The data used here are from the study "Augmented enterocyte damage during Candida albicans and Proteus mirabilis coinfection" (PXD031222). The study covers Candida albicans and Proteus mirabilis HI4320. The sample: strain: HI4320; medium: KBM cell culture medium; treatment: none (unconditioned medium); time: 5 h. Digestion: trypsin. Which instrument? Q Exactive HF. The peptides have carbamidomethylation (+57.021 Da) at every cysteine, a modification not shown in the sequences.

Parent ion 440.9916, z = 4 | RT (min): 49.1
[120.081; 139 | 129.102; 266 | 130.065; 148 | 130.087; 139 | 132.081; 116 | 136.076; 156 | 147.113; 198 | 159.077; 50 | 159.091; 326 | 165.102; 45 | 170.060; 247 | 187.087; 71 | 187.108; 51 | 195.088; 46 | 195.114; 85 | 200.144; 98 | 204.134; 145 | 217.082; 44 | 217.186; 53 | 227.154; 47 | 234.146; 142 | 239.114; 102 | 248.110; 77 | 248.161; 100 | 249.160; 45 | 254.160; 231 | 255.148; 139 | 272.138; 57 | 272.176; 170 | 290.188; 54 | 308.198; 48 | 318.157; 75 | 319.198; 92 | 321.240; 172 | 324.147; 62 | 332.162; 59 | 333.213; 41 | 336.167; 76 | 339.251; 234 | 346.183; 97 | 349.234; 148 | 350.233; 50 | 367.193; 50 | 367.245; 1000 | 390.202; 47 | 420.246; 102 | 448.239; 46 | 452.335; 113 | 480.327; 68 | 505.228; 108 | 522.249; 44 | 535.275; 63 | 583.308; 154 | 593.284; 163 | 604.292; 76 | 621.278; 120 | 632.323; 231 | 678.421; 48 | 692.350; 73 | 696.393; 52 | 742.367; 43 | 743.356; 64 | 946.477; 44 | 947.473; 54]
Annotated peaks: y1 147.113; y2 248.161; y3 319.198; y4 448.239; y5 535.275; y6 632.323; b2 254.160; b3 367.245; b4 480.327; b6 678.421; y1-H2O 129.102; y1-NH3 130.087; y7-H2O 742.367; y7-NH3 743.356; b3-H2O 349.234; a3 339.251; a4 452.335; internal-SE 217.082; internal-TH 239.114; internal-PTH-H2O 318.157; internal-HW 324.147; internal-PTH 336.167; internal-PTHW 522.249; imm. W 159.091
Candidate sequences:
  RPLIPTHWQPSEATK | 99%
Chemical formula: C80H125N23O22; Intensity explained: 51%; Bond coverage: 10 of 14; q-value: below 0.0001; From protein: Phosphoenolpyruvate carboxylase (ppc, B4F183); Location: 437-451; Taxon: Proteus mirabilis
Looks chimeric with: WIYSVSK, 2+, precursor 441.74. Ions: y2 234.146; y3 333.213; y4 420.246; y5 583.308; y6 696.393